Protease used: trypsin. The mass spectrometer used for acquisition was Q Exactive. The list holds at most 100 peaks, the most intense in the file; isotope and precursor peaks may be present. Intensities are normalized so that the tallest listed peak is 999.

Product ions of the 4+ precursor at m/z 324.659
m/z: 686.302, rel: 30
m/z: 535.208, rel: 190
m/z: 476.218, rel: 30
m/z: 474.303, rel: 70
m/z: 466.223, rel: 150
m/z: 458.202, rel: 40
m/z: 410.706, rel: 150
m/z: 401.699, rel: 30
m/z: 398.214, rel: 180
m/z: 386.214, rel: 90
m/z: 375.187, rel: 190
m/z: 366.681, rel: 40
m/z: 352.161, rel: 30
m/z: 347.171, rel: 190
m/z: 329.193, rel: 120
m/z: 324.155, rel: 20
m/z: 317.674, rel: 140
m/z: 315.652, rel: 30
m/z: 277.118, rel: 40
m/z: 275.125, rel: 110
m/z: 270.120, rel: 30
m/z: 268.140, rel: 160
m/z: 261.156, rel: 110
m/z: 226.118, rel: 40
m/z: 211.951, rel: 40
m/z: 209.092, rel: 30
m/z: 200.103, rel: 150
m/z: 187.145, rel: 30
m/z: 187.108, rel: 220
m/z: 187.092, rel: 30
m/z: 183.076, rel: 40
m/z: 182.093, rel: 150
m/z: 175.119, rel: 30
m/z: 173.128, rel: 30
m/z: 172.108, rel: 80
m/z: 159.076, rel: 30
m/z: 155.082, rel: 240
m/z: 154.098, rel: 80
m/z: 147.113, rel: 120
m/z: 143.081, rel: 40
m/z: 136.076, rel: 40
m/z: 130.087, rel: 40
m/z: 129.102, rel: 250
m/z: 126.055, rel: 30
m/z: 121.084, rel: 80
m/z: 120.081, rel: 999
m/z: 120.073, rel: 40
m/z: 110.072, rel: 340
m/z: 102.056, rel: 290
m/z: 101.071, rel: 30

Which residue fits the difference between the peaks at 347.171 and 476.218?
Delta = 129.047; match: glutamate (E) (residue mass 129.043).

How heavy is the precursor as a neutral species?
M = (m/z − 1.00728) × 4 = 1294.607 Da.

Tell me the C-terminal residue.
K = lysine.

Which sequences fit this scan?
QAFEADVHHNK, 0.99

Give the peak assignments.
a1+ (101.071), immonium E (102.056), immonium H (110.072), immonium F (120.081), immonium F 13C (121.084), y1-H2O+ (129.102), y1-NH3+ (130.087), y1+ (147.113), a2+ (172.108), b2-H2O+ (182.093), b2-NH3+ (183.076), b2+ (200.103), y2+ (261.156), y4++ (268.140), internal HH (275.125), internal FE (277.118), y5++ (317.674), b3+ (347.171), internal DVH (352.161), y6++ (375.187), y3+ (398.214), y7-H2O++ (401.699), y7++ (410.706), b4-H2O+ (458.202), y8-H2O++ (466.223), b4+ (476.218)

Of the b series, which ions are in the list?
b2, b3 and b4.

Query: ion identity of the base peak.
m/z 120.081 is due to immonium F, that is, the immonium ion of phenylalanine.

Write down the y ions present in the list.
y1, y2, y3, y4, y5, y6 and y7.